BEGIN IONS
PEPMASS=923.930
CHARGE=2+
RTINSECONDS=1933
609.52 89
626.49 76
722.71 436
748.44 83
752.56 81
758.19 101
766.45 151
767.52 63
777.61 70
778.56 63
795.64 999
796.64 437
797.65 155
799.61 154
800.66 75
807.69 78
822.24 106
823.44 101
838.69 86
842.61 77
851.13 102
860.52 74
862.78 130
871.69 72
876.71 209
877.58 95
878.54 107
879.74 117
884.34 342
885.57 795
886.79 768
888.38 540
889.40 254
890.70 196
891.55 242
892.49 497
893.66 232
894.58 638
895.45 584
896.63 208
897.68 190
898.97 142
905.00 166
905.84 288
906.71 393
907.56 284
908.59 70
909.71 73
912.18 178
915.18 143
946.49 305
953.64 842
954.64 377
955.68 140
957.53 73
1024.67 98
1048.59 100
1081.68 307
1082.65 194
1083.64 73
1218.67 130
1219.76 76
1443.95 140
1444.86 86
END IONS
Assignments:
mz,ion
799.61,y8
953.64,y10 +PG
1024.67,y11 +A
1081.68,y12 +G
1218.67,y13 +H
1443.95,y15 +PQ
722.71,y15²⁺
758.19,y16²⁺ +A
888.38,y18²⁺ +TC(cam)
766.45,b7
894.58,b9 +GA
1048.59,b11 +PG
807.69,b17²⁺
851.13,b18²⁺ +S
748.44,b7-H2O
915.18,p-H2O²⁺
767.52,b7 13C
800.66,y8 13C
954.64,y10 13C
1082.65,y12 13C
1219.76,y13 13C
1444.86,y15 13C
Best match: ATC(cam)APQHGAPGPGPAD(cam)ASK
Probability correct: 65%
Close rivals: something else, 35%

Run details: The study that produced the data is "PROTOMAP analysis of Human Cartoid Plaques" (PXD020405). The sample was prepared from Homo sapiens. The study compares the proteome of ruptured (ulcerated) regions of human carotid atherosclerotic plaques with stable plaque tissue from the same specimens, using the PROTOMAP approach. Sample details: material: carotid atherosclerotic plaque tissue; clinical group: carotid atherosclerosis; method: SDS-PAGE in-gel tryptic digest, label-free LC-MS/MS; fraction: gel band 1. Enzyme: trypsin. Fragmented by CID. Fragment masses are of low resolution, good to about 0.5 m/z.